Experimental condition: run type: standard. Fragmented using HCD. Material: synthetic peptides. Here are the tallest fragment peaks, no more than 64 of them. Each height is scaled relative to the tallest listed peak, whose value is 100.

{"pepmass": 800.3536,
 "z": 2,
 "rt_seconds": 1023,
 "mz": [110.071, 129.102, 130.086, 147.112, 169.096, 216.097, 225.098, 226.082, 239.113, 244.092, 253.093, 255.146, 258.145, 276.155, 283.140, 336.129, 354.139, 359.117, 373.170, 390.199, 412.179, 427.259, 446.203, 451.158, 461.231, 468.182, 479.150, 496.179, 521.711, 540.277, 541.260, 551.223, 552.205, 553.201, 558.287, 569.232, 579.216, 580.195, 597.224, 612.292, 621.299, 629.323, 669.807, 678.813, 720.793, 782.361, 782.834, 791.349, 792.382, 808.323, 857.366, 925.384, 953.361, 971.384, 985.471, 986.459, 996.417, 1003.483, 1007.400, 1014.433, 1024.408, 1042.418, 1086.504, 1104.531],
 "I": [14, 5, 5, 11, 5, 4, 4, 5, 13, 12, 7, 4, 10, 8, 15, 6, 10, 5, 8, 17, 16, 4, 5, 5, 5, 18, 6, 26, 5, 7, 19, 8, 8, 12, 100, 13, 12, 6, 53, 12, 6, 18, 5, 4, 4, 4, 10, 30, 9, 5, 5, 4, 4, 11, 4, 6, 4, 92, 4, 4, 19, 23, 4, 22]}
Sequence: NEDHTPNYAPANEK (very high, 99%)
Modifications: none | Chemical formula: C67H98N20O26 | Precursor mass error: -2.2 ppm
Assignments:
558.29: y5
1003.48: y9
597.22: b5
791.35: precursor-H2O++
496.18: b4
1042.42: b9
1104.53: y10
541.26: y5-NH3
1024.41: b9-H2O
468.18: a4
629.32: y6
390.20: y3
412.18: int PANE
283.14: int PAN
110.07: imm. H
239.11: int HT
569.23: a5
612.29: y6-NH3
579.22: b5-H2O
244.09: b2
147.11: y1
971.38: b8
354.14: int DHT
258.15: y2-H2O
792.38: y7
276.16: y2
373.17: y3-NH3
253.09: int DH
540.28: y5-H2O
580.20: b5-NH3
479.15: b4-NH3
336.13: int DHT-H2O
621.30: y11++
986.46: y9-NH3
129.10: y1-H2O
669.81: y12-H2O++
521.71: b9++
808.32: b7
446.20: int PNYA
169.10: int AP
130.09: y1-NH3
461.23: y4
226.08: b2-H2O
359.12: b3
953.36: b8-H2O
985.47: y9-H2O
216.10: a2
678.81: y12++
225.10: int DH-CO